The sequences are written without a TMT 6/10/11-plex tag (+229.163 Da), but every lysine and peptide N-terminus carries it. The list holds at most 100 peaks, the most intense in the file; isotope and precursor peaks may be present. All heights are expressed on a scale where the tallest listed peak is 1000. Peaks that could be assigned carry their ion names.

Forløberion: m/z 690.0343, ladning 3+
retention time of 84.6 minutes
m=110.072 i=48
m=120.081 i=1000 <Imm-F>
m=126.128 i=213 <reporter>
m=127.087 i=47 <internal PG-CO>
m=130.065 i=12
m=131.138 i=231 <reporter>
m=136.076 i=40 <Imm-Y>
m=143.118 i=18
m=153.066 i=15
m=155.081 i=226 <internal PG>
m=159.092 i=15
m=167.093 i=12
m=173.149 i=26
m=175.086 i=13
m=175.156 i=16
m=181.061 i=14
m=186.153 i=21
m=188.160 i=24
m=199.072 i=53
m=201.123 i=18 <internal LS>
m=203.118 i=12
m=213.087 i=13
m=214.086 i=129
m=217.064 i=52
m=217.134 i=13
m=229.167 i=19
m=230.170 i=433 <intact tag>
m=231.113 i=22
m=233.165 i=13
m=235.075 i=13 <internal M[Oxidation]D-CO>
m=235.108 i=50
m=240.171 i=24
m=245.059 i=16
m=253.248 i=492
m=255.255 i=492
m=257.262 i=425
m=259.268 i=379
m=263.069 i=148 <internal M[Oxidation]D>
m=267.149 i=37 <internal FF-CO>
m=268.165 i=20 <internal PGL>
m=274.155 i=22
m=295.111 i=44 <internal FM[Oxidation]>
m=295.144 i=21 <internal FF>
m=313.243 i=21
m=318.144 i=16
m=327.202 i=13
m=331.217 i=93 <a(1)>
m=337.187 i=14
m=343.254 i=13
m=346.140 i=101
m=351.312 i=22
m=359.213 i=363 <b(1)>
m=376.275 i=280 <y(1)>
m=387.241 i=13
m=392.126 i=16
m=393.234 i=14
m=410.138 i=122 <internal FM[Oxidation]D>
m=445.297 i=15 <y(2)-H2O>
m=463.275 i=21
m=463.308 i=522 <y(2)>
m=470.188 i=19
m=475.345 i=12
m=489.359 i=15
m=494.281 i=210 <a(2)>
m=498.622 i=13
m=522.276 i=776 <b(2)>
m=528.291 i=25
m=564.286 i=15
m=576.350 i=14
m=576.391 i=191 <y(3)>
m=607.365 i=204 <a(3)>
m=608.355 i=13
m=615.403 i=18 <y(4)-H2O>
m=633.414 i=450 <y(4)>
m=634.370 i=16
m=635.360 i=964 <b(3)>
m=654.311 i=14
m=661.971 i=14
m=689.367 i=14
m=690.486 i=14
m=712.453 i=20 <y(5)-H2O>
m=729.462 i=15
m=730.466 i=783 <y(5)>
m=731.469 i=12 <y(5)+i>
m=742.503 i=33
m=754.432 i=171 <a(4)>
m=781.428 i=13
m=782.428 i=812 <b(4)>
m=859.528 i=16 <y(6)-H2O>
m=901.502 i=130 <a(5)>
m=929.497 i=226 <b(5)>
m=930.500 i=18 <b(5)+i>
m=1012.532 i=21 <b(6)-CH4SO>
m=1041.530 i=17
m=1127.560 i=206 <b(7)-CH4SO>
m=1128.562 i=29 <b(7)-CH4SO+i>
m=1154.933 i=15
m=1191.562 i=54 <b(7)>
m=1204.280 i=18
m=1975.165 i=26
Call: EYIFFM[Oxidation]DFPGLSK (prob. 99%)
Formula: C94[13C]8H148N16[15N]2O25S | Calculated mass: 2067.0793 Da | Mass error: +0.9 ppm | Share of listed intensity explained: 75% | Bonds covered: 11 of 12 | Measured neutral mass: 2067.081 Da | Residues the ladder does not order: M6-D7

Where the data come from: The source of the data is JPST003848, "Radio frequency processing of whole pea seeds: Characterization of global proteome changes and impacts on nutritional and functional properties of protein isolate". Source organism: Lathyrus oleraceus subsp. oleraceus. Conditions of this sample: material: seed protein isolate. The enzyme used for digestion was trypsin. Spectra were acquired on Q Exactive.